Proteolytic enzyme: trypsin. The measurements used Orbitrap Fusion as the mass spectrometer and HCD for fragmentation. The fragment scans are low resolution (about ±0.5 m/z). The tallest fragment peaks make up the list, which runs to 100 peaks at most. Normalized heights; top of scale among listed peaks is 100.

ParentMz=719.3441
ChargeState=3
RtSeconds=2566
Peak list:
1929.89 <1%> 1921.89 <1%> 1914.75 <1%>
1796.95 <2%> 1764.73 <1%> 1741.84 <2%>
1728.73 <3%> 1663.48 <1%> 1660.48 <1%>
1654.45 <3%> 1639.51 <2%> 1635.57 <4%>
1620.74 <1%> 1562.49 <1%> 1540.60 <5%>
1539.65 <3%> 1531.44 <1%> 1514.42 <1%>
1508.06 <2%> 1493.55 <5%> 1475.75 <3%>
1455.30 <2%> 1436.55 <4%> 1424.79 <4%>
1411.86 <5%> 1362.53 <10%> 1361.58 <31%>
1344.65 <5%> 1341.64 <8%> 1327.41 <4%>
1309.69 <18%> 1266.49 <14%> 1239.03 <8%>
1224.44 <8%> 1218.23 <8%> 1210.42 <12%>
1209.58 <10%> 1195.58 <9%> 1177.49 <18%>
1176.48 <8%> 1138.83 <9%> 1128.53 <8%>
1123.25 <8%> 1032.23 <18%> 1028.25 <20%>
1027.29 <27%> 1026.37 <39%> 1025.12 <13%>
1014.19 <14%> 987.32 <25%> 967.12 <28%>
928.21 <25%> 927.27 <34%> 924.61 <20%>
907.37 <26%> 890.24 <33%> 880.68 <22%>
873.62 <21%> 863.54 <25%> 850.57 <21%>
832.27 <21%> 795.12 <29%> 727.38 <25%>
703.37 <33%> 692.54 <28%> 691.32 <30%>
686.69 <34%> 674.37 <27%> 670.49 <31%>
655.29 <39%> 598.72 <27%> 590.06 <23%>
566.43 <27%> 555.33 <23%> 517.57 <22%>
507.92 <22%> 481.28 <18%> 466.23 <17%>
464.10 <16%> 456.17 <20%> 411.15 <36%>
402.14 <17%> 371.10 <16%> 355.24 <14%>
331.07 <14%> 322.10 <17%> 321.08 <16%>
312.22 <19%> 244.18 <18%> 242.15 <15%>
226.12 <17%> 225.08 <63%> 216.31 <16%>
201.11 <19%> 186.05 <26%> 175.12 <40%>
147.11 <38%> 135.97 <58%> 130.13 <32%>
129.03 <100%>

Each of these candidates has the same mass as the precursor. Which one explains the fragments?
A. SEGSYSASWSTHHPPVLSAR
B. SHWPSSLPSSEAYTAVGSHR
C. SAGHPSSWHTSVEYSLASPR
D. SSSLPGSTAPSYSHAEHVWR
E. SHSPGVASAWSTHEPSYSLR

Option: B; peptide: SHWPSSLPSSEAYTAVGSHR. Matched b and y ions stand at 3 for A, 18 for B, 5 for C, 2 for D and 7 for E.

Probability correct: 0.99
Assignments: 225.08 b2, 135.97 imm. Y, 175.12 y1, 411.15 b3, 890.24 y8, 1361.58 y13, 598.72 b11 2+, 727.38 y7, 555.33 y5, 873.62 y17 2+, 456.17 y4, 312.22 y2, 481.28 y9 2+ or b9-H2O 2+, 1177.49 y11, 1266.49 b12, 1362.53 y13 iso1, 1195.58 b11, 1344.65 y13-NH3, 1728.73 y17-NH3